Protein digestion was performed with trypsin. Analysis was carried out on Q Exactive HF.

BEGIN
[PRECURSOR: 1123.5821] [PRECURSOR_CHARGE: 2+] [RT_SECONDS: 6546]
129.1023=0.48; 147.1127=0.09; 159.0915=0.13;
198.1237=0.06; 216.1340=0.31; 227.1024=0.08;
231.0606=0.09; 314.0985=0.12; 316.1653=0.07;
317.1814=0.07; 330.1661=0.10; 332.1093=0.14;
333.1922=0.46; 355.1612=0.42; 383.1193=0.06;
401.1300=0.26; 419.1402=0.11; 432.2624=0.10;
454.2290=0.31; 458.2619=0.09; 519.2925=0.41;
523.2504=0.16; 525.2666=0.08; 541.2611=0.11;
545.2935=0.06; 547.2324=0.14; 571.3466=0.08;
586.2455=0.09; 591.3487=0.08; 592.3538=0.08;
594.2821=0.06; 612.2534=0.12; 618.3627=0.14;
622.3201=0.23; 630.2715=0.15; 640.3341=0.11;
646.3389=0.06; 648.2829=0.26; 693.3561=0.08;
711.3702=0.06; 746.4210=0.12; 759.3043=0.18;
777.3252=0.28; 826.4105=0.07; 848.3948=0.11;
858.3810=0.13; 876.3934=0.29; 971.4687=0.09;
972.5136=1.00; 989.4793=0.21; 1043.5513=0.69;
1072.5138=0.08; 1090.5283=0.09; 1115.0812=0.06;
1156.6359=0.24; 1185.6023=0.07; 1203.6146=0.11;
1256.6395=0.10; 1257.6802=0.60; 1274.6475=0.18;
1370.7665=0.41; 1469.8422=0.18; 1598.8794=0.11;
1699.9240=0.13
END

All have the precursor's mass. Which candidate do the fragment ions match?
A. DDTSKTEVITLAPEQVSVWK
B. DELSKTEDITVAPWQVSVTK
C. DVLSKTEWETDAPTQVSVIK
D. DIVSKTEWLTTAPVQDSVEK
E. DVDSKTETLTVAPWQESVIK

A: DDTSKTEVITLAPEQVSVWK. Match counts for b and y ions: 25 for A, 1 for B, 1 for C, 3 for D and 7 for E.

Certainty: confident, 99%
Fragment ions: 129.1023 [y1-H2O], 147.1127 [y1], 159.0915 [immonium W], 198.1237 [int. SK-H2O], 216.1340 [int. SK], 227.1024 [int. PE], 231.0606 [b2], 314.0985 [b3-H2O], 316.1653 [y2-NH3], 317.1814 [int. TSK], 330.1661 [int. TEV], 332.1093 [b3], 333.1922 [y2], 355.1612 [int. PEQ], 401.1300 [b4-H2O], 419.1402 [b4], 432.2624 [y3], 454.2290 [int. PEQV], 458.2619 [int. KTEV], 519.2925 [y4], 541.2611 [int. PEQVS], 547.2324 [b5], 618.3627 [y5], 630.2715 [b6-H2O], 640.3341 [int. PEQVSV], 648.2829 [b6], 746.4210 [y6], 777.3252 [b7], 848.3948 [a8], 858.3810 [b8-H2O], 876.3934 [b8], 971.4687 [b9-H2O], 972.5136 [y8], 989.4793 [b9], 1043.5513 [y9], 1072.5138 [b10-H2O], 1090.5283 [b10], 1156.6359 [y10], 1185.6023 [b11-H2O], 1203.6146 [b11], 1256.6395 [b12-H2O], 1257.6802 [y11], 1274.6475 [b12], 1370.7665 [y12], 1469.8422 [y13], 1598.8794 [y14], 1699.9240 [y15]